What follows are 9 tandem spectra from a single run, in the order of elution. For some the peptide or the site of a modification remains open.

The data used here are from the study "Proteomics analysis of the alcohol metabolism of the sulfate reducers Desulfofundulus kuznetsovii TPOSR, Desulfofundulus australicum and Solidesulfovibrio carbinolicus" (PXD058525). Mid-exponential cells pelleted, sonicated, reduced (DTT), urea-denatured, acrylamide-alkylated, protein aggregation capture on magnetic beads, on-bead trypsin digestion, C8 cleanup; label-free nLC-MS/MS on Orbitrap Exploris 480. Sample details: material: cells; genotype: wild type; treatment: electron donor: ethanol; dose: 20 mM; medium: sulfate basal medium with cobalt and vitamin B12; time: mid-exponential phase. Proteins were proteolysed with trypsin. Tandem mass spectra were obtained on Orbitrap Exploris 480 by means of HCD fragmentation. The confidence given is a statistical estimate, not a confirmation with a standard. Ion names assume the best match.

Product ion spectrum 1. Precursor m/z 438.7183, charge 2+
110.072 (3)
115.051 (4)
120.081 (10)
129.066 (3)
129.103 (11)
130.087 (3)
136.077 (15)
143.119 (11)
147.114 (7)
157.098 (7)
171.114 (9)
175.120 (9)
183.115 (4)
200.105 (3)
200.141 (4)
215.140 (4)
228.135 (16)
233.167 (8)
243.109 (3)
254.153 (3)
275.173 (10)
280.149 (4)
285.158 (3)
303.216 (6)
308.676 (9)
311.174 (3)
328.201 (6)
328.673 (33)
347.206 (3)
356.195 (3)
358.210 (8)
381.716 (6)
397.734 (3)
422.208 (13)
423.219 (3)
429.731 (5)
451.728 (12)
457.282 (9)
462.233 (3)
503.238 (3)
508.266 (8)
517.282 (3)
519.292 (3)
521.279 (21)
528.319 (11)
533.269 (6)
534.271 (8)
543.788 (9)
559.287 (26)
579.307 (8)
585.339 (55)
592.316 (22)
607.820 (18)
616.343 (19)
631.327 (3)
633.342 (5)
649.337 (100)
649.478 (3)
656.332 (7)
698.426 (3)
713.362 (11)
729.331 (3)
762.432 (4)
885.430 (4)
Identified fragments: 328.673 -> y6++, 559.287 -> y5, 136.077 -> imm(Y), 713.362 -> y7, 175.120 -> y1, 656.332 -> y6, 280.149 -> y5++, 462.233 -> y4, 347.206 -> y3
First choice: YGPPDATR - 0.95
Share of listed intensity explained: 17%
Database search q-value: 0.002

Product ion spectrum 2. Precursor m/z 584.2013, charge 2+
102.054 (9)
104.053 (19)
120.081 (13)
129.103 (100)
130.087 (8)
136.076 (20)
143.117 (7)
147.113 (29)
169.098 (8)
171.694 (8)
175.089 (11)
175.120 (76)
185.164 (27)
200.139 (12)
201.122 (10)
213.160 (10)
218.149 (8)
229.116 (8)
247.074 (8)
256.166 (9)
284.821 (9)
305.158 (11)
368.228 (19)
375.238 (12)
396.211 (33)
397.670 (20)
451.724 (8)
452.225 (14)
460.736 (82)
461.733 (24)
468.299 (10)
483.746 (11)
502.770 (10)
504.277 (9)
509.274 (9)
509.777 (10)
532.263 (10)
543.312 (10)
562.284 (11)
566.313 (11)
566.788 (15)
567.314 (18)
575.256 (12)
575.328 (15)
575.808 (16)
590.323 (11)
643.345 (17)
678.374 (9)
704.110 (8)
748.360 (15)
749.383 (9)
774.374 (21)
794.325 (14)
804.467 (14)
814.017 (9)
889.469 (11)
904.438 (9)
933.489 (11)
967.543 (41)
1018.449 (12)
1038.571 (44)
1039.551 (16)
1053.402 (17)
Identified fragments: none
First choice: unidentified

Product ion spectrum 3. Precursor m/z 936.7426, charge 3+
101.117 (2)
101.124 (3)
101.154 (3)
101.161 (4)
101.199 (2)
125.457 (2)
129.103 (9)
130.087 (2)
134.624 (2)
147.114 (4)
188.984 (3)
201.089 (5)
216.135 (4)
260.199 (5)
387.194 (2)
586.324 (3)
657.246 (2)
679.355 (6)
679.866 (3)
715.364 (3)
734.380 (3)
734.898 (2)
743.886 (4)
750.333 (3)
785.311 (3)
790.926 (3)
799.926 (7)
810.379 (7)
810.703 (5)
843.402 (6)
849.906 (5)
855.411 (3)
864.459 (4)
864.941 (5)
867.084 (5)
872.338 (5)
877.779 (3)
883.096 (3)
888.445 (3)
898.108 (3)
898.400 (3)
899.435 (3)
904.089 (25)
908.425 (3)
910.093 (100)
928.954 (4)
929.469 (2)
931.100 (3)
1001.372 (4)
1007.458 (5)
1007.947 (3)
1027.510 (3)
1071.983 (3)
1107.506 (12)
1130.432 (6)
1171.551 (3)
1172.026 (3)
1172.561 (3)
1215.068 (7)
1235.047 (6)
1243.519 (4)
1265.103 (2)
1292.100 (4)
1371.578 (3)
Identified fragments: none
First choice: unidentified

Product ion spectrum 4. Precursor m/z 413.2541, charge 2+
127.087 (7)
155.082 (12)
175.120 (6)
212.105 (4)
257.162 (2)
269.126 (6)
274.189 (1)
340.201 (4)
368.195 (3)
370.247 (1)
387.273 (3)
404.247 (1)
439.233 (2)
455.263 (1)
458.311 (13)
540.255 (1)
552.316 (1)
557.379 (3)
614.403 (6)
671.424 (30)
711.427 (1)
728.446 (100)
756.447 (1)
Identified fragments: 671.424 -> y6, 155.082 -> b2, 127.087 -> a2, 175.120 -> y1, 257.162 -> y2-NH3, 552.316 -> b6, 274.189 -> y2, 404.247 -> prec-H2O++
First choice: GPINVAVR - 0.50 or PNGLLVGR - 0.25
More than one peptide fits the precursor and some of the fragments.

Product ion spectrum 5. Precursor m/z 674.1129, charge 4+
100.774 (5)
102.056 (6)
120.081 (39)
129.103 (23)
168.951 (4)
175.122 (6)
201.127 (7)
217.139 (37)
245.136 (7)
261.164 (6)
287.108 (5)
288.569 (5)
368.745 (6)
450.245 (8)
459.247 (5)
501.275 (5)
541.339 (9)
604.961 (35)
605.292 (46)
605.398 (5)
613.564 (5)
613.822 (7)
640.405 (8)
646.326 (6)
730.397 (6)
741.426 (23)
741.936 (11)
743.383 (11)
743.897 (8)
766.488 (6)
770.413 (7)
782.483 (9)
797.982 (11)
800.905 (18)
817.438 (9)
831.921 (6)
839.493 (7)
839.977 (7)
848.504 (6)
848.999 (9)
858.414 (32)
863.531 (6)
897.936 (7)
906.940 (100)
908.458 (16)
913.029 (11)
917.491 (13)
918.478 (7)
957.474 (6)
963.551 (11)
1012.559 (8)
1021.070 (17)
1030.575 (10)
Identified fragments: 906.940 -> y14++, 605.292 -> y14+++ iso1, 604.961 -> y14+++, 858.414 -> y13++, 800.905 -> y12++, 743.383 -> y11++, 782.483 -> b7, 897.936 -> y14-H2O++, 613.822 -> y20++++, 175.122 -> y1, 102.056 -> imm(E), 863.531 -> b8-H2O
First choice: QIKIGLEVPDDMQVYREEVYLR - 0.90
Share of listed intensity explained: 41%
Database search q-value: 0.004

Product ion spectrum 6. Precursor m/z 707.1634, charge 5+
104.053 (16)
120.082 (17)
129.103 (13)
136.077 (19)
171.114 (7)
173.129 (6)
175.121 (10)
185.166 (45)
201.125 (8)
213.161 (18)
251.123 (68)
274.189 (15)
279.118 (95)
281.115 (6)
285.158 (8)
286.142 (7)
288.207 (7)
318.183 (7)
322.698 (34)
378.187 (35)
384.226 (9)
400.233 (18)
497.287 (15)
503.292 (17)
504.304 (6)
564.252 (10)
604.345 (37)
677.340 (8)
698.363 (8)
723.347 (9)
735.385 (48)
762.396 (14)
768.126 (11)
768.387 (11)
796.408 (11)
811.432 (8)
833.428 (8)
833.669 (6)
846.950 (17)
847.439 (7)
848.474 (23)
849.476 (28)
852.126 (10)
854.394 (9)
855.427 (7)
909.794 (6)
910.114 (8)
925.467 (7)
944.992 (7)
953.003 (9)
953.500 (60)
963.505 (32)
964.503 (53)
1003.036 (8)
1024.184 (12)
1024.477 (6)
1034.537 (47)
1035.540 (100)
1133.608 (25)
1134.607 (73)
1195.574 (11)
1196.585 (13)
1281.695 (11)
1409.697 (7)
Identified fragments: none
First choice: no reliable match
A peptide near this m/z would explain some peaks: MFVADLMTSQLR/2 at m/z 706.36, with 175.121 -> y1, 279.118 -> b2, 378.187 -> b3, 503.292 -> y4, 564.252 -> b5, 604.345 -> y5, 735.385 -> y6

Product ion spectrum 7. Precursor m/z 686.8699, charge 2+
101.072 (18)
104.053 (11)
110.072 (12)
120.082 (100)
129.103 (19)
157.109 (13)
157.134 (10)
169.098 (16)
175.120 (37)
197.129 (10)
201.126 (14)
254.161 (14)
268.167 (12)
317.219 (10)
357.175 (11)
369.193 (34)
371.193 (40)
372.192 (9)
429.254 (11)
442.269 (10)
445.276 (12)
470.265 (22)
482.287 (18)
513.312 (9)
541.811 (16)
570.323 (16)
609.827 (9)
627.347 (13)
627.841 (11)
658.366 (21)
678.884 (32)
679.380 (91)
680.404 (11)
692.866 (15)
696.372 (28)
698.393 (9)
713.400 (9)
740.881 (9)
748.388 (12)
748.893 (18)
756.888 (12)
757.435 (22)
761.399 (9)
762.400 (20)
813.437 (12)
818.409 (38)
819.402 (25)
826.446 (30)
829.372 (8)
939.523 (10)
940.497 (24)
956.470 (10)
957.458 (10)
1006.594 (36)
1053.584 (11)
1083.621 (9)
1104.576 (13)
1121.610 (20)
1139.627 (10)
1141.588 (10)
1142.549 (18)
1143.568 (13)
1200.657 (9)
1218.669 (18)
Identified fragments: none
First choice: none found

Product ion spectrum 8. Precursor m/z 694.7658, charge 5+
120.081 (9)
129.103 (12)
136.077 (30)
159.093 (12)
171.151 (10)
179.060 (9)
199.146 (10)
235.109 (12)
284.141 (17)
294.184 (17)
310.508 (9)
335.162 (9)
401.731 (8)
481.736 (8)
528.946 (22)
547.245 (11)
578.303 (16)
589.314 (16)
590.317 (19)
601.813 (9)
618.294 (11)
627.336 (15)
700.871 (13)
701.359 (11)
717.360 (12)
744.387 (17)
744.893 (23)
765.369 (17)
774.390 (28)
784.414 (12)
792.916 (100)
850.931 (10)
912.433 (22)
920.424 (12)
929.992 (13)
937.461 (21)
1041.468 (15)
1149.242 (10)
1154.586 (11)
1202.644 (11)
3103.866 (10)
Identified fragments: none
First choice: no confident match

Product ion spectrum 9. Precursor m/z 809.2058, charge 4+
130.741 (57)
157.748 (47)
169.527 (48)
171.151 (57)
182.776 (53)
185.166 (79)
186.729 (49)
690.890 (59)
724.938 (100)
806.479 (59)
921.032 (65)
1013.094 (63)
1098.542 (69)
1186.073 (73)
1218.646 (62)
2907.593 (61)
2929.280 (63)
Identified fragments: 724.938 -> y15++, 2907.593 -> y28, 806.479 -> y16++, 171.151 -> a2
First choice: VVAGQTPEVTDLLADLYGAVVTAGIHKAPSIK - 0.30